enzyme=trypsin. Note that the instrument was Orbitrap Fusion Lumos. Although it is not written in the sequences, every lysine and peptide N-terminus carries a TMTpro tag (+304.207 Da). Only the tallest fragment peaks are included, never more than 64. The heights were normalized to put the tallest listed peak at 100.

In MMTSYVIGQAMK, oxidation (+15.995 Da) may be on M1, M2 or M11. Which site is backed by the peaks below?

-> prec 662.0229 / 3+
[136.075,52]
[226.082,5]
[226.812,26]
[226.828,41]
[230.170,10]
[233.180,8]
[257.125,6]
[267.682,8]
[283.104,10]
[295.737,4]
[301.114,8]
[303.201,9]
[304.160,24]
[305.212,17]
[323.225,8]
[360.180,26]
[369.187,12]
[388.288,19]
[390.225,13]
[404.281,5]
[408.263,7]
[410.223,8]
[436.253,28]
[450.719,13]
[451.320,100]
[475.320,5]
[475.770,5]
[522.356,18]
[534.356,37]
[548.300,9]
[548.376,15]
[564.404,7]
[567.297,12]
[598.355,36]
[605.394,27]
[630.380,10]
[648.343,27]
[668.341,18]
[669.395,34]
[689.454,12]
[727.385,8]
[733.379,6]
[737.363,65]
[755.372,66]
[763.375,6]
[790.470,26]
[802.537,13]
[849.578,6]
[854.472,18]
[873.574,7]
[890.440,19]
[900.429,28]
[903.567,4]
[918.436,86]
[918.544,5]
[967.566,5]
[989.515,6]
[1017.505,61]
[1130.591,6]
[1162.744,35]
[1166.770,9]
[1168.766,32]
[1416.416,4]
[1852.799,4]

Localization to M11 is in line with b4 at 755.372, b5 at 918.436 and b6 at 1017.505; localization to M2 is not. The ion evidence from b4 at 755.372, b5 at 918.436 and b6 at 1017.505 matches a modified M11 and not a modification on M1. MMTSYVIGQAM[Oxidation]K, with M11 as the site.

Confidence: very high, 99%
Annotation: imm. Y = 136.075, GQA internal = 257.125, tag ion = 305.212, a1 = 408.263, b1 = 436.253, y1 = 451.320, y6-NH3(2+) = 475.770, y2-CH4SO = 534.356, b2 = 567.297, y2 = 598.355, y3-CH4SO = 605.394, b3 = 668.341, y3 = 669.395, b4-H2O = 737.363, b4 = 755.372, y5-CH4SO = 790.470, y5 = 854.472, a5 = 890.440, b5-H2O = 900.429, b5 = 918.436, y6 = 967.566, a6 = 989.515, b6 = 1017.505, b7 = 1130.591